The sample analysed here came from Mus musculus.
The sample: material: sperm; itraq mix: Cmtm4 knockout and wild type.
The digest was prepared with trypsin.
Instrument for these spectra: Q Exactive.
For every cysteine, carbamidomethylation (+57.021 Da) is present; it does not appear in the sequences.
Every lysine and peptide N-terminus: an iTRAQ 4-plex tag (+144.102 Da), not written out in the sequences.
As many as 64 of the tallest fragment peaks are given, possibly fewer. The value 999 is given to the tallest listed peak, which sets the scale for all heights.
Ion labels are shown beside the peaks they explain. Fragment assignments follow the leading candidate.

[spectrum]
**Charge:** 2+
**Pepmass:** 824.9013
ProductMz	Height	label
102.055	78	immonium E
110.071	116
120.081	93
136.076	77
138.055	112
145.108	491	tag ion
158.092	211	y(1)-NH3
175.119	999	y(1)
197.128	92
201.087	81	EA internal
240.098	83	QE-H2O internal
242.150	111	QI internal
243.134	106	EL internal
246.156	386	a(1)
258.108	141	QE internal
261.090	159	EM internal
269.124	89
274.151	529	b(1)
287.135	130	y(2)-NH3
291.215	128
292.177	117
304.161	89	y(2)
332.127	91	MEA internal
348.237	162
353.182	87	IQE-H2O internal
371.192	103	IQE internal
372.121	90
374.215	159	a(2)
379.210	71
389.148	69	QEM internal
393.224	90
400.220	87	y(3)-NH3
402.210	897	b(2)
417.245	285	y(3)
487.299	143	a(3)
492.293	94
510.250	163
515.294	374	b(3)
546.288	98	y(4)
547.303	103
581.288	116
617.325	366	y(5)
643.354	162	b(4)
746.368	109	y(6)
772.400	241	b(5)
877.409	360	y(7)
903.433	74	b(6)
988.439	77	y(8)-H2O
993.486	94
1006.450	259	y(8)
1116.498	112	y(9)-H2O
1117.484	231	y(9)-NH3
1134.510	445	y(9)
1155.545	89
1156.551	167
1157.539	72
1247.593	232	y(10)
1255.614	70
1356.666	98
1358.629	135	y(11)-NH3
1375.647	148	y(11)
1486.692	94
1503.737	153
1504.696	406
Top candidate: EQIQEMEAELER (0.99)
Modified residues: only the fixed ones
Formula: C65[13C]3H113N18[15N]O26S
Bond coverage: 11 of 11
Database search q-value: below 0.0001
Protein match: Cilia- and flagella-associated protein 57 (Cfap57, Q9D180)
Location: 998-1009
Taxon: Mus musculus
Precursor neutral mass: 1647.788 Da
Order not shown by the fragments: none